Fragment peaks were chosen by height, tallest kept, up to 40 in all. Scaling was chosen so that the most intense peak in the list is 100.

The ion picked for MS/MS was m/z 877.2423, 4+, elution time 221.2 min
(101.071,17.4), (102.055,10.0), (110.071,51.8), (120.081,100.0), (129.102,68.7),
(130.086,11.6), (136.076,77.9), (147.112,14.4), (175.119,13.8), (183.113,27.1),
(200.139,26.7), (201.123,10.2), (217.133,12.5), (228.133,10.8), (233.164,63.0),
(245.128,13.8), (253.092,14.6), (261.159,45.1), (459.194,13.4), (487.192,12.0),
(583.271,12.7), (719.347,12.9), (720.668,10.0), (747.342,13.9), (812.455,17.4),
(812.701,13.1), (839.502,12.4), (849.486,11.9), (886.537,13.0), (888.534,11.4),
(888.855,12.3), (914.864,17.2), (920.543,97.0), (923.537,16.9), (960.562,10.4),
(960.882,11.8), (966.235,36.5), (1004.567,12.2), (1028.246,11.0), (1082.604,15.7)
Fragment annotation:
  147.11 y1
  886.54 y16^2
  920.54 y24^3
  966.24 y25^3
  1004.57 y26^3
  1028.25 y27^3
  1082.60 y28^3
  261.16 b2
  747.34 b6
  129.10 y1-H2O
  130.09 y1-NH3
  233.16 a2
  719.35 a6
  183.11 internal SL-H2O
  201.12 internal SL
  217.13 internal PF-CO
  245.13 internal PF
  253.09 internal DH
  487.19 internal YADH
  101.07 immonium Q
  110.07 immonium H
  120.08 immonium F
  136.08 immonium Y
Candidate peptides:
* LFYADHPFIFLVRDTQSGSLLFIGRLVRPK (low)

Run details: Derived from Homo sapiens. Sample conditions: material: primary fibroblasts; treatment: interleukin 1-beta; extract: cytoplasmic fraction; method: Q Exactive, data-dependent, label-free. Digested with trypsin. Fragmentation was done with HCD.